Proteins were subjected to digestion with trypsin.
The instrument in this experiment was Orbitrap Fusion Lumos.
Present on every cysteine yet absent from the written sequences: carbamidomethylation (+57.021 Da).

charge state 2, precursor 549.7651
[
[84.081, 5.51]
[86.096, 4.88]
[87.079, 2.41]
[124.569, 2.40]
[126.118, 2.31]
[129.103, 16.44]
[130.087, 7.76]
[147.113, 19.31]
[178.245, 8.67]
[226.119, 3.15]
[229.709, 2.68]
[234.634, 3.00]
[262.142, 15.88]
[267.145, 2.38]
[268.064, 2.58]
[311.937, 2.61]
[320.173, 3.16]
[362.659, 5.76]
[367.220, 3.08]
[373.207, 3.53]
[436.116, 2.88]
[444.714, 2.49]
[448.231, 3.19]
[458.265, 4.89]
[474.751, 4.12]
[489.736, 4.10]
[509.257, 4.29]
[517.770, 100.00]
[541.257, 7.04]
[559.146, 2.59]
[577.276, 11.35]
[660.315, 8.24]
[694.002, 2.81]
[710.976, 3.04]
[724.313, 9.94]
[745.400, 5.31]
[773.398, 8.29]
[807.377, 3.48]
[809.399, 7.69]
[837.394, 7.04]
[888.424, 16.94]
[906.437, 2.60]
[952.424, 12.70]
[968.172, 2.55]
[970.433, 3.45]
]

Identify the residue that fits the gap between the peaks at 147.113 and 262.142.
The interval measures 115.029 and matches aspartate (D), residue mass 115.027.

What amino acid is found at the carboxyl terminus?
K = lysine.

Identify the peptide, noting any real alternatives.
  RYQEM[Oxidation]IDK | high, 99%

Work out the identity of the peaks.
* 147.113 = y1
* 262.142 = y2
* 320.173 = b2
* 448.231 = b3
* 577.276 = b4
* 724.313 = b5
* 362.659 = b5++
* 837.394 = b6
* 952.424 = b7
* 129.103 = y1-H2O
* 130.087 = y1-NH3
* 458.265 = y4-CH4SO
* 660.315 = b5-CH4SO
* 773.398 = b6-CH4SO
* 888.424 = b7-CH4SO
* 809.399 = a6
* 517.770 = precursor-CH4SO++
* 541.257 = precursor-NH3++
* 84.081 = imm. K-NH3
* 86.096 = imm. L/I

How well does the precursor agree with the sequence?
Compared with the calculated m/z (549.7660), the error amounts to -1.7 ppm.

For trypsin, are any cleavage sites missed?
1, after R1.